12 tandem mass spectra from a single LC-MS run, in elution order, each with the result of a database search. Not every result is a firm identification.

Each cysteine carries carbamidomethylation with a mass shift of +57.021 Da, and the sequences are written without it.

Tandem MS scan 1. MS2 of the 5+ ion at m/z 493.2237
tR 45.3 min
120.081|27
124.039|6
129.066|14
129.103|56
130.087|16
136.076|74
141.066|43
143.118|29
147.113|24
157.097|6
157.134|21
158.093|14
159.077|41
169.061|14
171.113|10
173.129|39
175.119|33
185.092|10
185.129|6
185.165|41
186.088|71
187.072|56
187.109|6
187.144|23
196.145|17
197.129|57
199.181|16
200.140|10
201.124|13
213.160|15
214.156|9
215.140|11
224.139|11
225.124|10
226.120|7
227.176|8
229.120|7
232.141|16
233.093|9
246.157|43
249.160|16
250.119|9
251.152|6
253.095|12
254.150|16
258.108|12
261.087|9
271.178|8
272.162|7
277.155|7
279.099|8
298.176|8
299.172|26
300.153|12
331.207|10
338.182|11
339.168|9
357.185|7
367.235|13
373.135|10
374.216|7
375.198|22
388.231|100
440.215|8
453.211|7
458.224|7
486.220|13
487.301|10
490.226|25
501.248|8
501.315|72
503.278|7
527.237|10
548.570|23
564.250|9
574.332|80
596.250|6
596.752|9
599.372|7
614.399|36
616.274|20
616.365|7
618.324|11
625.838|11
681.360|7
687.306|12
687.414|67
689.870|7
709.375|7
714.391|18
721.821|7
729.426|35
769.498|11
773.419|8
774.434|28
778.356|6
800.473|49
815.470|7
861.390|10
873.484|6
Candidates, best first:
1. QLNYDAIHDTVHEM(ox)CKDEAR as its M+1 isotope [0.90]
Annotated peaks:
175.119 y1+
246.157 y2+
375.198 y3+
490.226 y4+
618.324 y5+
778.356 y6+
596.250 y9++
548.570 y13+++
158.093 y1-NH3+
357.185 y3-H2O+
861.390 y7-CH4SO+
564.250 y9-CH4SO++
224.139 b2-H2O+
225.124 b2-NH3+
338.182 b3-H2O+
339.168 b3-NH3+
501.248 b4-H2O+
616.274 b5-H2O+
687.306 b6-H2O+
527.237 b9-NH3++
214.156 a2+
136.076 immonium Y
596.752 y9++ isotope

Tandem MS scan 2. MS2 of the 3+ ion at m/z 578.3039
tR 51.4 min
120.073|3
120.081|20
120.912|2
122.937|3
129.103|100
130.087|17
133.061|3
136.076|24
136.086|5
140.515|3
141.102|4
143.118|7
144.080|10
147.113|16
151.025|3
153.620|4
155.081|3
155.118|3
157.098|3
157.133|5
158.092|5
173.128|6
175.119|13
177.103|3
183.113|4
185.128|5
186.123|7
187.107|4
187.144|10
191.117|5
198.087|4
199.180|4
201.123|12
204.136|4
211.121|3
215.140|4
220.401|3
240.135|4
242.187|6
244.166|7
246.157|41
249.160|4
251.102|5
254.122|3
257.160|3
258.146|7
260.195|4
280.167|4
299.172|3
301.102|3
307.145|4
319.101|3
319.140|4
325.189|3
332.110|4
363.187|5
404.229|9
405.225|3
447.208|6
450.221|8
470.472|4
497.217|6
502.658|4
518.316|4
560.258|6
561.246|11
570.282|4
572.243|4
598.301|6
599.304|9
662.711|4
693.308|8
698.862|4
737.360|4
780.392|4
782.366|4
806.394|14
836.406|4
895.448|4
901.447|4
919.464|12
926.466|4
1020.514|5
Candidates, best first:
1. LKAFDHTILDQSSEK as its M+1 isotope [0.99]
Annotated peaks:
147.113 y1+
363.187 y3+
450.221 y4+
693.308 y6+
806.394 y7+
919.464 y8+
1020.514 y9+
242.187 b2+
129.103 y1-H2O+
130.087 y1-NH3+
258.146 y2-H2O+
560.258 y5-H2O+
561.246 y5-NH3+
901.447 y8-H2O+
570.282 y10-H2O++
737.360 y13-NH3++
120.081 immonium F

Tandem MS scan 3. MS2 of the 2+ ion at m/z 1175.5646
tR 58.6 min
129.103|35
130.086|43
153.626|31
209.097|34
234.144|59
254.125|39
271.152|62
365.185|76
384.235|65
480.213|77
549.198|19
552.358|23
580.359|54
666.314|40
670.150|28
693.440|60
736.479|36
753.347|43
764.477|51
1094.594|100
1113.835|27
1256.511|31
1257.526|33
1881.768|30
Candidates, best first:
1. NRIPVIAGTGN(deam)NCTQSSVDMSK [0.85]
Annotated peaks:
234.144 y2+
365.185 y3+
480.213 y4+
666.314 y6+
753.347 y7+
1256.511 y11+
271.152 b2+
384.235 b3+
580.359 b5+
693.440 b6+
764.477 b7+
1094.594 b11+
129.103 y1-H2O+
130.086 y1-NH3+
254.125 b2-NH3+
552.358 a5+
736.479 a7+
1257.526 y11+ isotope

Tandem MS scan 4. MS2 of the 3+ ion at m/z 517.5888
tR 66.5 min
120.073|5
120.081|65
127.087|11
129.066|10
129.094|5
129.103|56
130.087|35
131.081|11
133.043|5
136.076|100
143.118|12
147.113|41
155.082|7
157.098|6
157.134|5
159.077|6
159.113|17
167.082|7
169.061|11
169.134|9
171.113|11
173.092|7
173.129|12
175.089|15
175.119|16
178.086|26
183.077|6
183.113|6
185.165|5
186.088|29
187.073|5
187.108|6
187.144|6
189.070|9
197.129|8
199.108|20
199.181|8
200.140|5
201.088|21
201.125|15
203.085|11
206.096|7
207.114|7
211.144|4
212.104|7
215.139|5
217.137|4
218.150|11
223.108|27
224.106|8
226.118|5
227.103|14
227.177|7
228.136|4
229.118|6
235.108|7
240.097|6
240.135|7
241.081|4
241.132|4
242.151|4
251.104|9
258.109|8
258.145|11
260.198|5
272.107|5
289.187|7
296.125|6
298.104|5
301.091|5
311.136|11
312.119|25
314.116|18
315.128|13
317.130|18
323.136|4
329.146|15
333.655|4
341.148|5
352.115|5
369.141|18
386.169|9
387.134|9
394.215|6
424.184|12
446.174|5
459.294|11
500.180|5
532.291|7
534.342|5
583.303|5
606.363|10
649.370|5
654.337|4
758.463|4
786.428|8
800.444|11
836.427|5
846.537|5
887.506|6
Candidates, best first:
1. YSPECIGHFGLAAK as its M+1 isotope [0.99]
Annotated peaks:
147.113 y1+
218.150 y2+
289.187 y3+
459.294 y5+
606.363 y6+
800.444 y8+
251.104 b2+
129.103 y1-H2O+
130.087 y1-NH3+
200.140 y2-H2O+
201.125 y2-NH3+
223.108 a2+
242.151 int. GLA
387.134 int. PEC
120.081 immonium F
133.043 immonium C(cam)
136.076 immonium Y

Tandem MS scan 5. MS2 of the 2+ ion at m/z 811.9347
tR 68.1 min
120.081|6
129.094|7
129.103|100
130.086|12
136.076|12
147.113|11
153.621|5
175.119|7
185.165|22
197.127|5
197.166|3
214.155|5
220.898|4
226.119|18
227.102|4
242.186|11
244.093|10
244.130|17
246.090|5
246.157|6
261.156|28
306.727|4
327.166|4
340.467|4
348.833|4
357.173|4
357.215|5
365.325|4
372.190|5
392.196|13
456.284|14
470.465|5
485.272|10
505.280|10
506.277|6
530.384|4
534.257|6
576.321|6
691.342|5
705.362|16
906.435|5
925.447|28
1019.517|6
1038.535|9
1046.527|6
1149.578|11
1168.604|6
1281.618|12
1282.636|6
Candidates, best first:
1. VLKDQIGYEALMNK as its M+1 isotope [0.99]
Annotated peaks:
147.113 y1+
261.156 y2+
392.196 y3+
505.280 y4+
576.321 y5+
705.362 y6+
925.447 y8+
1038.535 y9+
1281.618 y11+
456.284 b4+
129.103 y1-H2O+
130.086 y1-NH3+
244.130 y2-NH3+
1149.578 y10-NH3+
185.165 a2+
242.186 int. LK
244.093 int. DQ
246.090 int. MN
357.215 int. LKD
372.190 int. KDQ
485.272 int. LKDQ
136.076 immonium Y

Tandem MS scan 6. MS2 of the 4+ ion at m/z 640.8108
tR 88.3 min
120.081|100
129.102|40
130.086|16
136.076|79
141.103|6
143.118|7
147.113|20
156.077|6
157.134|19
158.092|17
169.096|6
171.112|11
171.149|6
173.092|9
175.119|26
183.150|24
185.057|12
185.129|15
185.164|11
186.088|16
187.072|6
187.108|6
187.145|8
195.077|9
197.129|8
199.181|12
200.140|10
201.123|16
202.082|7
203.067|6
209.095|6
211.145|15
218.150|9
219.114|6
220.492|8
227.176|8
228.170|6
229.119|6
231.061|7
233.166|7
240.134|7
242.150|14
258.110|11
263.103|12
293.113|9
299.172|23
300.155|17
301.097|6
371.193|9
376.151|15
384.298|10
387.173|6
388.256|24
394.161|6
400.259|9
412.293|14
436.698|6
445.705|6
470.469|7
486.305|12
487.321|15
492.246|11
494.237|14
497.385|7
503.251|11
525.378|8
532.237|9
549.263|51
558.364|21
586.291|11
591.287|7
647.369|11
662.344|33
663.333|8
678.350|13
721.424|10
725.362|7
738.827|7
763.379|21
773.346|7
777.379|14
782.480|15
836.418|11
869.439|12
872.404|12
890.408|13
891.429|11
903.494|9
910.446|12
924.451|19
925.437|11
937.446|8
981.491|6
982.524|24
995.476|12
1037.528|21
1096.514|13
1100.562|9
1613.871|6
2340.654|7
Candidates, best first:
1. EHNHSVSVPIYETAAFDLGSTER as its M+1 isotope [0.90]
Annotated peaks:
175.119 y1+
492.246 y4+
549.263 y5+
662.344 y6+
777.379 y7+
924.451 y8+
995.476 y9+
890.408 b8+
445.705 b8++
494.237 b9++
1100.562 b10+
158.092 y1-NH3+
532.237 y5-NH3+
773.346 b7-H2O+
387.173 b7-H2O++
872.404 b8-H2O+
436.698 b8-H2O++
738.827 b13-NH3++
376.151 int. YET-H2O
394.161 int. YET
503.251 int. PIYE
120.081 immonium F
136.076 immonium Y

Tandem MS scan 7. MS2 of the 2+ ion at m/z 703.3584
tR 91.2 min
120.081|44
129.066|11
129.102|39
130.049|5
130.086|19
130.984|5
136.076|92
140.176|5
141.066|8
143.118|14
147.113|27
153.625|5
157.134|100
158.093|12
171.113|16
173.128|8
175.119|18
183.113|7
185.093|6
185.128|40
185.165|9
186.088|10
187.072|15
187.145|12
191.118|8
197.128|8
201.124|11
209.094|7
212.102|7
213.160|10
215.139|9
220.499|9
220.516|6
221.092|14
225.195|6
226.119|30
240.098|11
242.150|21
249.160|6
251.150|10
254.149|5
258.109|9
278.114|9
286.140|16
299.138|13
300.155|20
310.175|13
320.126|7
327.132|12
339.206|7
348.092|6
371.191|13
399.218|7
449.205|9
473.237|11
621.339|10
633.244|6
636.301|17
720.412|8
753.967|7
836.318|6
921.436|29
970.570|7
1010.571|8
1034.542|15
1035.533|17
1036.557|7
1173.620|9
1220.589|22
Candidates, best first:
1. AIGEIGLDYYYK as its M+1 isotope [0.99]
Annotated peaks:
147.113 y1+
310.175 y2+
473.237 y3+
636.301 y4+
921.436 y7+
1220.589 y10+
185.128 b2+
242.150 b3+
371.191 b4+
129.102 y1-H2O+
130.086 y1-NH3+
157.134 a2+
286.140 int. GLD
300.155 int. IGE
449.205 int. GLDY
136.076 immonium Y

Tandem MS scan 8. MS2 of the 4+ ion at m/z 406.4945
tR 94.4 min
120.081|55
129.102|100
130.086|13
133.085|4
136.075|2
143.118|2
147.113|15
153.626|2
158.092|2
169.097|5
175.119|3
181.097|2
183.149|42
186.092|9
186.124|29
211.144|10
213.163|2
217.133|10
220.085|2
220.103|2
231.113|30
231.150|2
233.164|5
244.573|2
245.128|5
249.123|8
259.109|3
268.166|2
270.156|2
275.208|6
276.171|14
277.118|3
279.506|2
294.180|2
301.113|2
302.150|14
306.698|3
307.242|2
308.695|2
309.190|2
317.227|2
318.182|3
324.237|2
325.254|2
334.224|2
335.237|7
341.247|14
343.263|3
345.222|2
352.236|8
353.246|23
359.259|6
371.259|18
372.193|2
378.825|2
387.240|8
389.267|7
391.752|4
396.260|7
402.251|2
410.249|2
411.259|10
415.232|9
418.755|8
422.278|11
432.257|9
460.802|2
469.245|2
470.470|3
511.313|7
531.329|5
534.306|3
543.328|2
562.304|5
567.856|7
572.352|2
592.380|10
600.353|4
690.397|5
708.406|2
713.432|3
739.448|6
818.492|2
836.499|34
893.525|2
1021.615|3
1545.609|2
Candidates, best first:
1. EFLPIGKPFGIFKK as its M+2 isotope [0.99]
Annotated peaks:
147.113 y1+
275.208 y2+
422.278 y3+
592.380 y5+
739.448 y6+
836.499 y7+
418.755 y7++
279.506 y7+++
1021.615 y9+
511.313 y9++
567.856 y10++
411.259 y11+++
308.695 y11++++
277.118 b2+
600.353 b11++
129.102 y1-H2O+
130.086 y1-NH3+
410.249 y7-NH3++
259.109 b2-H2O+
372.193 b3-H2O+
469.245 b4-H2O+
249.123 a2+
268.166 int. PIG
302.150 int. PFG
318.182 int. FGI
396.260 int. PIGK
415.232 int. PFGI
562.304 int. PFGIF
690.397 int. PFGIFK
120.081 immonium F

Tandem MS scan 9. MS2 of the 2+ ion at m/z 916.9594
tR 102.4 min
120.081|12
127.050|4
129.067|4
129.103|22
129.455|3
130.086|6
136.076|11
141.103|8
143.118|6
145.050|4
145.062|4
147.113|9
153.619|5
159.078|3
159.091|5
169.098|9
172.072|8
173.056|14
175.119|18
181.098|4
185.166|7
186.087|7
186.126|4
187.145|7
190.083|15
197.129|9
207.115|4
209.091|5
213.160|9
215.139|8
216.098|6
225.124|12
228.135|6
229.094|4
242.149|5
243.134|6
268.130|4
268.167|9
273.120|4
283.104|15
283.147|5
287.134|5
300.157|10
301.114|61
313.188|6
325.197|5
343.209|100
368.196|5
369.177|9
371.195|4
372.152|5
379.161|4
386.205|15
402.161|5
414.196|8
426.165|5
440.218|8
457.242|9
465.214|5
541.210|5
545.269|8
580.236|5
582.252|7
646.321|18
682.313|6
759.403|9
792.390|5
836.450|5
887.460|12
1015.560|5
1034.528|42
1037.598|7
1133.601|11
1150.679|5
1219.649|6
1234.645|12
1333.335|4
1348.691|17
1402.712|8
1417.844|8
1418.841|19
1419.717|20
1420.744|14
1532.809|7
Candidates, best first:
1. N(deam)GQIANTVFQITSDPAR [0.95]
Annotated peaks:
175.119 y1+
343.209 y3+
545.269 y5+
646.321 y6+
759.403 y7+
887.460 y8+
1034.528 y9+
1133.601 y10+
1234.645 y11+
1348.691 y12+
1419.717 y13+
1532.809 y14+
173.056 b2+
301.114 b3+
414.196 b4+
325.197 y3-H2O+
283.104 b3-H2O+
582.252 b6-NH3+
682.313 b7-H2O+
145.062 a2+
273.120 a3+
386.205 a4+
141.103 int. PA-CO
169.098 int. PA
186.087 int. GQ
187.145 int. IT-CO
197.129 int. IT-H2O
215.139 int. IT
216.098 int. NT
242.149 int. QI
287.134 int. ANT
313.188 int. QIA
120.081 immonium F

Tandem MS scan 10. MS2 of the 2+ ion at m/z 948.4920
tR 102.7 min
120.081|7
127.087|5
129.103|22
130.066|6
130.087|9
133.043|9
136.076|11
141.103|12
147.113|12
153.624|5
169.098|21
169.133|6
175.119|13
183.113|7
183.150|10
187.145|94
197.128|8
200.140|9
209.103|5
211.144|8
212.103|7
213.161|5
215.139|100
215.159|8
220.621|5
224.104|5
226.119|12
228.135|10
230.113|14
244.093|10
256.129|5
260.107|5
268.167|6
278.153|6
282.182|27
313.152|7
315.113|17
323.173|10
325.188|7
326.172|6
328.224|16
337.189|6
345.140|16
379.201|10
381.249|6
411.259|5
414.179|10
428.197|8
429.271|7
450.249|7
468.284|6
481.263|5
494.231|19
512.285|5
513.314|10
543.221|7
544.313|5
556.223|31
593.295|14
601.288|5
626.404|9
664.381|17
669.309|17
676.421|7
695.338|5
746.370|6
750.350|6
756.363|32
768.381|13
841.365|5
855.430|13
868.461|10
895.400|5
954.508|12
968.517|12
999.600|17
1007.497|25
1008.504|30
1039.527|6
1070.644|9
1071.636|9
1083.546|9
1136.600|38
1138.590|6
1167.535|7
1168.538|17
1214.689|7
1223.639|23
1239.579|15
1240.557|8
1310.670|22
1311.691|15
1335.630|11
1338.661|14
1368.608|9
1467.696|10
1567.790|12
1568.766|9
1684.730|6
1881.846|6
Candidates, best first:
1. TLITQDSPALVYVDTMK as its M+1 isotope [0.60]
2. TLITQ(deam)DSPALVYVDTMK [0.40]
Deamidation and a 13C precursor both add about 1 Da.
Annotated peaks, assuming the first:
147.113 y1+
278.153 y2+
379.201 y3+
494.231 y4+
593.295 y5+
756.363 y6+
855.430 y7+
968.517 y8+
1136.600 y10+
1223.639 y11+
1338.661 y12+
1567.790 y14+
215.139 b2+
328.224 b3+
429.271 b4+
129.103 y1-H2O+
130.087 y1-NH3+
197.128 b2-H2O+
411.259 b4-H2O+
187.145 a2+
256.129 int. SPA
282.182 int. PAL
345.140 int. TQD
381.249 int. PALV
544.313 int. PALVY
136.076 immonium Y

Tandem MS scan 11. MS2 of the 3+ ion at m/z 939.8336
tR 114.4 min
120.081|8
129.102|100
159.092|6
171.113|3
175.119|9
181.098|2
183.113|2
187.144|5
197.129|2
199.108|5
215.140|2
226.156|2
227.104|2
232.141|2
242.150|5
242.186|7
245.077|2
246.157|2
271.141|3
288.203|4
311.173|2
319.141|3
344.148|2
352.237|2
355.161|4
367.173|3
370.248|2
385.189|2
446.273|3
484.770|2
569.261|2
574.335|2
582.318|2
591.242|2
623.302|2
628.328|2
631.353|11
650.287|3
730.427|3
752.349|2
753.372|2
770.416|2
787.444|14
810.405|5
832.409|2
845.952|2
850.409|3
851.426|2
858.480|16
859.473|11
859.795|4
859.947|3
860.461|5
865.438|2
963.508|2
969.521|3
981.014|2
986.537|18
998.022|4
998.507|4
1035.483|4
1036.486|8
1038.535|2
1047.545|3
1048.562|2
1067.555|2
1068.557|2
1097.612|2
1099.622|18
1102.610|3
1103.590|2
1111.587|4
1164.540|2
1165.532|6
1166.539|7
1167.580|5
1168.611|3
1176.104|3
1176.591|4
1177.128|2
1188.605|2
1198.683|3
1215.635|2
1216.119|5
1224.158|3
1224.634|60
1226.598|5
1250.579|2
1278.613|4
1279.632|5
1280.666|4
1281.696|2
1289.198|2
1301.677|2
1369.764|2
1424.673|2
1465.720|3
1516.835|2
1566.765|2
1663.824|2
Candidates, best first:
1. AGIKPEQVDEVIFGNVIQAGVGQSLAR with a sodium ion in place of a proton (+21.982 Da) (unlocalised) [0.90]
Annotated peaks:
175.119 y1+
246.157 y2+
446.273 y4+
574.335 y5+
631.353 y6+
730.427 y7+
787.444 y8+
858.480 y9+
986.537 y10+
1099.622 y11+
1198.683 y12+
1369.764 y14+
1516.835 y15+
998.022 y19++
1047.545 y20++
1111.587 y21++
1176.104 y22++
1224.634 y23++
242.150 b3+
370.248 b4+
1188.605 b11+
1301.677 b12+
810.405 b15++
859.947 b16++
770.416 y8-NH3+
969.521 y10-NH3+
484.770 y10-H2O++
1038.535 y20-H2O++
1167.580 y22-NH3++
1215.635 y23-H2O++
1216.119 y23-NH3++
352.237 b4-H2O+
851.426 b16-NH3++
171.113 int. GI
199.108 int. PE-CO
226.156 int. KP
227.104 int. PE
242.186 int. IK
271.141 int. GNV
319.141 int. FGN
355.161 int. PEQ
591.242 int. PEQVD(na)
120.081 immonium F

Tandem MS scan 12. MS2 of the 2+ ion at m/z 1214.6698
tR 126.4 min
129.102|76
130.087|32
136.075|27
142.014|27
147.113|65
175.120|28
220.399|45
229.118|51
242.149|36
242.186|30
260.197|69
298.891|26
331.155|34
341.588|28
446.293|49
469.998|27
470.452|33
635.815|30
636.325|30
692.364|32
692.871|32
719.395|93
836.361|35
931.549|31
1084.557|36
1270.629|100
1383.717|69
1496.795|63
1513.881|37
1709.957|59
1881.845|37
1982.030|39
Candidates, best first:
1. ASEEIIRDGIADIILVGSESVIK as its M+1 isotope [0.90]
Annotated peaks:
147.113 y1+
260.197 y2+
446.293 y4+
719.395 y7+
931.549 y9+
1513.881 y15+
1084.557 b10+
1270.629 b12+
635.815 b12++
1383.717 b13+
692.364 b13++
1496.795 b14+
1982.030 b19+
129.102 y1-H2O+
130.087 y1-NH3+
242.186 y2-H2O+
229.118 int. DI
242.149 int. GIA
692.871 b13++ isotope

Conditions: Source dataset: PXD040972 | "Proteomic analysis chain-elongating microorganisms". A chain-elongating enrichment culture dominated by Clostridium kluyveri was grown in batch bioreactors with ethanol as the only substrate (or with added acetate or butyrate) to test whether the catabolic stoichiometry shifts, for example to direct ethanol-to-hexanoate conversion. Whole-cell shotgun proteomics compared biomass from the inoculum with samples taken at the start of later metabolic phases of the ethanol-only batch, each injected in technical replicate. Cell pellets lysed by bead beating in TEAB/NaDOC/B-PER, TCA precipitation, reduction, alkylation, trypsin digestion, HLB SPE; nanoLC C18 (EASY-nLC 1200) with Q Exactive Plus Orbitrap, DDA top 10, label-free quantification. The sample: organism: Clostridium kluyveri-dominated enrichment culture; material: cell pellet; medium: mineral medium. Digestion of the proteins employed trypsin. The fragments were produced by HCD.